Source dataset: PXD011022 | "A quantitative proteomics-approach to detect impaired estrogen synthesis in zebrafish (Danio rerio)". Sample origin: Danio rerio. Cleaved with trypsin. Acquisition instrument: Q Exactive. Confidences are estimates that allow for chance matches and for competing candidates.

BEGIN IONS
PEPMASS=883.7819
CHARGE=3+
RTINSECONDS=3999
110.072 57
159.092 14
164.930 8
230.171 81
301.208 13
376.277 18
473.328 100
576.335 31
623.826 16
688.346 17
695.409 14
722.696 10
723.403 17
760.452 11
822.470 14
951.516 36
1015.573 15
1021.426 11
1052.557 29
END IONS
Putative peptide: (+229.16)-AFQFVETHGEVC(+57.02)PASWTPK(+229.16)
Match probability: 0.99
Other possibilities: none close
Modified residues: a TMT 6/10/11-plex tag on the N-terminus, carbamidomethylation on C12 and a TMT 6/10/11-plex tag on K19
Formula: C116[13C]8H183N27[15N]2O33S
Explained intensity: 94%
Backbone bonds with an ion: 12 of 18
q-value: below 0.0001
Protein's organism: Danio rerio
Peak annotations:
110.07: imm H
159.09: imm W
230.17: intact tag
301.21: b1
376.28: y1
473.33: y2
576.34: b3
623.83: b9++
688.35: b10++
695.41: a4
723.40: b4
760.45: y4
822.47: b5
951.52: b6
1015.57: y7
1052.56: b7